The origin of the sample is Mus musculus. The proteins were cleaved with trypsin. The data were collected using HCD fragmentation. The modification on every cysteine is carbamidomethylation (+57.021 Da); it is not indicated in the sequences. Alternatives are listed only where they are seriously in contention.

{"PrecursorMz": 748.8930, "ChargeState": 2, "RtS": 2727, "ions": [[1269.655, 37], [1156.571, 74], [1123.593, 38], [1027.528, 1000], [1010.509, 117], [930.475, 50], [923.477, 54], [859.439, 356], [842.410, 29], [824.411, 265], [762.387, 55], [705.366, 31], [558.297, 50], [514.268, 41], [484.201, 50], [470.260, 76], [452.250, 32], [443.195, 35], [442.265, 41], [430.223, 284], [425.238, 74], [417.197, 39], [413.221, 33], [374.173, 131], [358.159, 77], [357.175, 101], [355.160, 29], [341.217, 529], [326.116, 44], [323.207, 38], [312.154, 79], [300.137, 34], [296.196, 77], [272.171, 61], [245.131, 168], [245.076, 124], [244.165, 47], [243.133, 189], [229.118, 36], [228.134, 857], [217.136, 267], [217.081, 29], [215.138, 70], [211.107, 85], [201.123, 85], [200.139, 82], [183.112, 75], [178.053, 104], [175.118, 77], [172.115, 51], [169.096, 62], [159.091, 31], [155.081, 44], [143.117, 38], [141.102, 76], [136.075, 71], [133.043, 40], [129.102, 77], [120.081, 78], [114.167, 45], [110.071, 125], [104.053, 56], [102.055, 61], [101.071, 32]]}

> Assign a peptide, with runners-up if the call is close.
MLELSVPEQEPPK
Confidence: 90%
Other possibilities: -

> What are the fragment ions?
[(101.071, "imm. Q"), (102.055, "imm. E"), (104.053, "imm. M"), (129.102, "y1-H2O"), (217.136, "a2"), (244.165, "y2"), (245.131, "b2"), (323.207, "y3-H2O"), (341.217, "y3"), (355.160, "internal PEQ"), (374.173, "b3"), (452.250, "y4-H2O"), (470.260, "y4"), (484.201, "internal PEQE"), (824.411, "y7"), (923.477, "y8"), (1010.509, "y9"), (1123.593, "y10")]